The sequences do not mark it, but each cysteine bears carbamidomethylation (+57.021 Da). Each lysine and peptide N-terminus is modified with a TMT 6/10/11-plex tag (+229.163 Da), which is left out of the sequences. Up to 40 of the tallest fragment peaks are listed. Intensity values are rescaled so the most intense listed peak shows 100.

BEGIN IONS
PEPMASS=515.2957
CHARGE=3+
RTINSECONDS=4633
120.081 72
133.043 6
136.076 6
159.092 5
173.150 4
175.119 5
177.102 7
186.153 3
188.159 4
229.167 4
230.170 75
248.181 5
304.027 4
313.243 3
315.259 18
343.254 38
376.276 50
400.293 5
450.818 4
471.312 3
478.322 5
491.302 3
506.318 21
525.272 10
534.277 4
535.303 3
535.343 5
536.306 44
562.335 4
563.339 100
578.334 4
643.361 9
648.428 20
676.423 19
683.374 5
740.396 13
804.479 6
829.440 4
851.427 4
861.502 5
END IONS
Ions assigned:
120.081: immonium F
133.043: immonium C(cam)
136.076: immonium Y
230.170: intact tag
315.259: a1+
343.254: b1+
376.276: y1+
478.322: a2+
506.318: b2+
535.343: a3+
536.306: y2+
563.339: b3+
648.428: a4+
676.423: b4+
683.374: y3+
740.396: y4+
804.479: b5+
851.427: y5-NH3+
861.502: b6+
Interpretation: LYGIQGFCK
Estimated confidence: very strong, 99%
Calculated mass: 1542.8634 Da | Precursor error: +1.2 ppm | Share of listed intensity explained: 84% | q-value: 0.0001 | Source protein: GrpE protein homolog 1, mitochondrial (Grpel1, Q99LP6) | Species: Mus musculus | Order not shown by the fragments: none

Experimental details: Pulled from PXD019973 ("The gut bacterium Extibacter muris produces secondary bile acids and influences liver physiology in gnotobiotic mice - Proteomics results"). Organism: Mus musculus. Digestion: trypsin. The spectra were recorded on Q Exactive HF.